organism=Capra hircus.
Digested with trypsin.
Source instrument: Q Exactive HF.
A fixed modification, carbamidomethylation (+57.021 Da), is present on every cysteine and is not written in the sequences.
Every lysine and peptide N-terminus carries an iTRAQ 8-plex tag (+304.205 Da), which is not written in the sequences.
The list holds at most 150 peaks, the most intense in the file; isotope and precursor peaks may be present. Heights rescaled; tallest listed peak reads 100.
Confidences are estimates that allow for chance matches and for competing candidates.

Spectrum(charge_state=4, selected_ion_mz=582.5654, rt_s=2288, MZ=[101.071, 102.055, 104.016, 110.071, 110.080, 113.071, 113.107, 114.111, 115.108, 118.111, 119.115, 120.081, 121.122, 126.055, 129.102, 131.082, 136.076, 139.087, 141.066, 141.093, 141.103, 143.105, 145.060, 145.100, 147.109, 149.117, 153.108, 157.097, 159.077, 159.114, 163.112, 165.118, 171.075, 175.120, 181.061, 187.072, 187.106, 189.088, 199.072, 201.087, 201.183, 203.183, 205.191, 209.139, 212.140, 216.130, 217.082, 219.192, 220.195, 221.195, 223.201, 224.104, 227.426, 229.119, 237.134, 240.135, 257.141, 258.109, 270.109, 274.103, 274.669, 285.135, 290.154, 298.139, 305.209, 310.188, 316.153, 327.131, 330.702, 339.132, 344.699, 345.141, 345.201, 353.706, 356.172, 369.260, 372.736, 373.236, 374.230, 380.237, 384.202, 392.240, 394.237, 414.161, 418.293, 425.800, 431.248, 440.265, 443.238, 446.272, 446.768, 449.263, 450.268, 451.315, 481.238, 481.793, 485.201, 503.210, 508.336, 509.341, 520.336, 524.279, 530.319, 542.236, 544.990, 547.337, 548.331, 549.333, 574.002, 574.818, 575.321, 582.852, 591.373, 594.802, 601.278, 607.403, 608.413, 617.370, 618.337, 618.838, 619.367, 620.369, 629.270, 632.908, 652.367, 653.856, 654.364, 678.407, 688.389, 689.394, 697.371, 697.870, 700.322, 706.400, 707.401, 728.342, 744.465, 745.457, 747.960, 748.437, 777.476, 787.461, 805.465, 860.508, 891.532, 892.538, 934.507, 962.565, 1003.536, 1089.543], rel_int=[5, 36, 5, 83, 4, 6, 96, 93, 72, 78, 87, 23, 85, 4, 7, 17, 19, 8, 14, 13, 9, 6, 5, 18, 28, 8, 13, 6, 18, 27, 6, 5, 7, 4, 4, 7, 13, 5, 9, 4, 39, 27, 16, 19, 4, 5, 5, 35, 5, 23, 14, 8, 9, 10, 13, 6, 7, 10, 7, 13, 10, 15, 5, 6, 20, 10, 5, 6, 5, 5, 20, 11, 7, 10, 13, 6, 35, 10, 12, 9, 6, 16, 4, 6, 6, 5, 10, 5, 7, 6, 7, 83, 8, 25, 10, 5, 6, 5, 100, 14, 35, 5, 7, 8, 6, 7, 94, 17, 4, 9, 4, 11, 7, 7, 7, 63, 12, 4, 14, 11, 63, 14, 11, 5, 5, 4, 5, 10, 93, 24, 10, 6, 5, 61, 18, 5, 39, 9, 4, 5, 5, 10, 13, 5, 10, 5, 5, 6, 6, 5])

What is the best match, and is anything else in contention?
SGVASVESASGEAFHVGK (confident)

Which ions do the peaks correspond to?
508.336  y2+
113.107  reporter
548.331  b3+
688.389  b5-H2O+
114.111  reporter
119.115  reporter
121.122  reporter
110.071  immonium H
449.263  b2+
118.111  reporter
115.108  reporter
607.403  y3+
619.367  b4+
706.400  b5+
744.465  y4+
102.055  immonium E
372.736  y4++
520.336  a3+
451.315  y1+
689.394  b5-H2O+ isotope
305.209  cleaved tag
209.139  HV-CO internal
159.077  AS internal
707.401  b5+ isotope
549.333  b3+ isotope
131.082  AS-CO internal
392.240  b1+
285.135  FH internal
509.341  y2+ isotope
620.369  b4+ isotope
618.337  y9++
141.066  AS-H2O internal
237.134  HV internal
805.465  b6+
274.103  SGE internal
187.106  SV internal
356.172  AFH internal
345.141  ASGE internal
618.838  y9++ isotope
373.236  y4++ isotope
678.407  a5+
431.248  b2-H2O+
258.109  GEA internal
697.371  y11++
891.532  y5+
229.119  VE internal
787.461  b6-H2O+
574.818  y8++
199.072  ES-H2O internal
450.268  b2+ isotope
530.319  b3-H2O+
129.102  GV-CO internal
187.072  GE internal
591.373  a4+
157.097  GV internal
697.870  y11++ isotope
962.565  y6+
446.272  y5++
1003.536  b8-H2O+
384.202  FHV internal
892.538  y5+ isotope
481.793  y6++
217.082  ES internal
777.476  a6+
189.088  ES-CO internal
145.060  SG internal
934.507  b7+
654.364  y10++ isotope
575.321  y8++ isotope
201.087  EA internal
653.856  y10++

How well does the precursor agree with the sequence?
The mass error is -2.3 ppm, as the calculated m/z is 582.5667.

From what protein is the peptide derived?
Alpha-2-HS-glycoprotein (AHSG, A0A452FH78), residues 316 to 333 (other genes whose proteins hold it: 1).

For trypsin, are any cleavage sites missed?
Count: 0.

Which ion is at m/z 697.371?
The identity of the m/z 697.371 peak is y11++: the last 11 residues (SASGEAFHVGK), charge 2+.